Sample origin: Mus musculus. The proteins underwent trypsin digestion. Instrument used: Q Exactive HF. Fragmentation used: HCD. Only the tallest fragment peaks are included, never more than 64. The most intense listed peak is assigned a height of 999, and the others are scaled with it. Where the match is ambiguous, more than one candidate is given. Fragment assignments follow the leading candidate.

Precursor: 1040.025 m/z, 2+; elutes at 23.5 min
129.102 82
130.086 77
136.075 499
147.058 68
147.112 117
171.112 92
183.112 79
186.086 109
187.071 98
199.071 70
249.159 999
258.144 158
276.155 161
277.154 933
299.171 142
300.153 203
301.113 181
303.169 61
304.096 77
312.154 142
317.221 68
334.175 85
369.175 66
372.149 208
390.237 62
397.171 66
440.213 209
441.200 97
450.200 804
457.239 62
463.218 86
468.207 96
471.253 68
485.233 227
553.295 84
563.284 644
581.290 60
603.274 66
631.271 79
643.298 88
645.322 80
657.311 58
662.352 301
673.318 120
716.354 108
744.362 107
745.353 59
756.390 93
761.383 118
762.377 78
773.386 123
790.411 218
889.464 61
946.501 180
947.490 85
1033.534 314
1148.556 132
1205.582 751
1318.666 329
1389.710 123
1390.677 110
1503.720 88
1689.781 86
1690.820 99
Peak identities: a2+ (249.159); b2+ (277.154); y3+ (450.200); y11+ (1205.582); y4+ (563.284); Y immonium (136.075); y12+ (1318.666); y9+ (1033.534); y5+ (662.352); y6+ (790.411); int. GENA (372.149); int. IGE (300.153); int. GEN (301.113); y8+ (946.501); y2+ (276.155); y2-H2O+ (258.144); int. NAL (299.171); y10+ (1148.556); y13+ (1389.710); y6-NH3+ (773.386); b6-NH3+ (673.318); b7+ (761.383); y1+ (147.112); int. NA (186.086); b7-NH3+ (744.362); int. GE (187.071); int. IG (171.112); int. YIGE (463.218); int. YIG (334.175); y1-H2O+ (129.102); y5-NH3+ (645.322); int. C[+71.0371]E (304.096); y1-NH3+ (130.086); b3+ (390.237)
Candidate peptides:
1. LYIGENALGDSGVQVLC[+71.0371]EK	90%
Chemical formula: C90H147N23O31S; Calculated monoisotopic mass: 2078.0354 Da; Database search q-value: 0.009; Protein match: NACHT, LRR and PYD domains-containing protein 3 (Nlrp3, Q8R4B8); Residues whose order the peaks leave open: L1-Y2, G4-N6, G12-V13